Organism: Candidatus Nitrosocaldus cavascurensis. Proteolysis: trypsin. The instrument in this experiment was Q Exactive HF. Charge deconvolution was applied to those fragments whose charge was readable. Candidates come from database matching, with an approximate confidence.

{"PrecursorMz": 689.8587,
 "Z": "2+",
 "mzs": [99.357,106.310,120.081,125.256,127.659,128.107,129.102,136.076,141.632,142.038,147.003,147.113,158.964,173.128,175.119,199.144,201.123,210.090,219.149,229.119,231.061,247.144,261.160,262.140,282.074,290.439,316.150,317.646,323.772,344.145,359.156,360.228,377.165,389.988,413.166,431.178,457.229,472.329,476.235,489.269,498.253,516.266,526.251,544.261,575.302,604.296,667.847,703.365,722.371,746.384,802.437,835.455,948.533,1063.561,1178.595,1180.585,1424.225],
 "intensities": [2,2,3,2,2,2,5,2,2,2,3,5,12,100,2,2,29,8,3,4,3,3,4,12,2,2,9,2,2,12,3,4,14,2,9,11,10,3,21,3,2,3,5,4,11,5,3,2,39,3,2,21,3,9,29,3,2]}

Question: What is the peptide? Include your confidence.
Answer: SIDDLIFVVDDK, 0.99

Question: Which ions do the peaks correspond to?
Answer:
147.113 → y1
262.140 → y2
377.165 → y3
476.235 → y4
575.302 → y5
722.371 → y6
835.455 → y7
948.533 → y8
1063.561 → y9
1178.595 → y10
201.123 → b2
316.150 → b3
431.178 → b4
544.261 → b5
129.102 → y1-H2O
359.156 → y3-H2O
413.166 → b4-H2O
526.251 → b5-H2O
173.128 → a2
516.266 → a5
199.144 → int(VV)
219.149 → int(FV-CO)
229.119 → int(ID)
231.061 → int(DD)
247.144 → int(FV)
261.160 → int(IF)
344.145 → int(IDD)
360.228 → int(IFV)
457.229 → int(IDDL)
489.269 → int(DLIF)
120.081 → immonium F